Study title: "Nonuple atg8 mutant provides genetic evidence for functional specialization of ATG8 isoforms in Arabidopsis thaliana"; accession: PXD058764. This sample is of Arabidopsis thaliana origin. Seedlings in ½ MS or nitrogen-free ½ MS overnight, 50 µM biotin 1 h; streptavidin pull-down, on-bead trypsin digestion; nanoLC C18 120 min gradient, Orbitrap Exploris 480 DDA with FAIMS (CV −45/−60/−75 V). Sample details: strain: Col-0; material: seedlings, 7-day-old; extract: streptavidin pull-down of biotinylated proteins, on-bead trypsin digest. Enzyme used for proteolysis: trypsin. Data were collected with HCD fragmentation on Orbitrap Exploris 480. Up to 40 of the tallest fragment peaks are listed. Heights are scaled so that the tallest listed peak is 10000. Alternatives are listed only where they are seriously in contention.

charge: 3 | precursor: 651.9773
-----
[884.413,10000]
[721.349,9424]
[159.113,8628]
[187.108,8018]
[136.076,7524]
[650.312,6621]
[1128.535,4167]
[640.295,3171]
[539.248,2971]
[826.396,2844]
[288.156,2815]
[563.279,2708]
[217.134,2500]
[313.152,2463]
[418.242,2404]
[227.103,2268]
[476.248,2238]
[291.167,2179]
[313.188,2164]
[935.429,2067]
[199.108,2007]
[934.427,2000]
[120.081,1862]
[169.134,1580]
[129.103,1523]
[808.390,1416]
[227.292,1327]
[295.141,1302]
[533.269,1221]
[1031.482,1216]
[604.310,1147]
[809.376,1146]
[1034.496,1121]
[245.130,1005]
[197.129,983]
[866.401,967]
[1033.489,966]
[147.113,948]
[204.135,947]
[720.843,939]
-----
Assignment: SVTPEPTNPFYASSGQSGK 0.99
PTMs: none
Chemical formula: C85H128N22O31
Error: -0.8 ppm
Cleavages seen: 13 of 18
Measured neutral mass: 1952.910 Da
Stretches of unproven order: S1-V2, P4-E5, P6-N8, G15-Q16
Fragment assignments:
immonium F	120.081
y1-H2O+	129.103
immonium Y	136.076
y1+	147.113
a2+	159.113
b2+	187.108
internal TP	199.108
y2+	204.135
internal PF-CO	217.134
internal PE	227.103
internal PF	245.130
b3+	288.156
y3+	291.167
internal PTN-H2O	295.141
internal PTN	313.152
y5+	476.248
internal PEPTN	539.248
y6+	563.279
y7+	650.312
y14++	720.843
y8+	721.349
b8-H2O+	808.390
b8-NH3+	809.376
b8+	826.396
y9-H2O+	866.401
y9+	884.413
y10+	1031.482
y11+	1128.535